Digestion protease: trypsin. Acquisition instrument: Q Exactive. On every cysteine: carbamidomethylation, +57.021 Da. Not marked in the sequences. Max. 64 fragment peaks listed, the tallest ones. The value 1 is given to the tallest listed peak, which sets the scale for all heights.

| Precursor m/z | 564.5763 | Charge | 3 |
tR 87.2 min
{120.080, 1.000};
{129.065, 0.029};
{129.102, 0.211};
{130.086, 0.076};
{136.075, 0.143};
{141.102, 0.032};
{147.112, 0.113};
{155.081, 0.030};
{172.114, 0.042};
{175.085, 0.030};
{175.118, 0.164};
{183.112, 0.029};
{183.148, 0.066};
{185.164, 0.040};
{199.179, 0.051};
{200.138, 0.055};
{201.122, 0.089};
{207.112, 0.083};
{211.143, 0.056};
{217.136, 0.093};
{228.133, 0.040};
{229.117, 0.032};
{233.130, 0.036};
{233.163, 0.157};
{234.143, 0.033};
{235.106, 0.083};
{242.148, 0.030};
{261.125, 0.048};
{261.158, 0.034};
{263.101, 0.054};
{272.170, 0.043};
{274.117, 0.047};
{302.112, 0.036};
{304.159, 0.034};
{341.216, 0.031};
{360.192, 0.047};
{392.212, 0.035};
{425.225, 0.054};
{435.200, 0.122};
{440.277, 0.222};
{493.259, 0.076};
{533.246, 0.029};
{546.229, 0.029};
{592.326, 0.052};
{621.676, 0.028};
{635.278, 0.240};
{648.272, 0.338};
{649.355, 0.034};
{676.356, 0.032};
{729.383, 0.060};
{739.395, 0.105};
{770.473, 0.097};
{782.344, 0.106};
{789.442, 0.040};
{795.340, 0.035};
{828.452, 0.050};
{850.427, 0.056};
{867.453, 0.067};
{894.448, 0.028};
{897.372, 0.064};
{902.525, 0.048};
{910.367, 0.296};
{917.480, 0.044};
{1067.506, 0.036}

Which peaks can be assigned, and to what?
175.118: y1 +R | 304.159: y2 +E | 435.200: y3 +M | 635.278: y5 +AE | 782.344: y6 +F | 897.372: y7 +D | 533.246: b5 | 648.272: b6 +D | 795.340: b7 +F | 910.367: b8 +D | 546.229: y4-H2O | 235.106: int. DF-CO | 263.101: int. DF | 120.080: immonium F

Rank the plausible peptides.
RMTGSDFDFAEMER (prob. 0.99)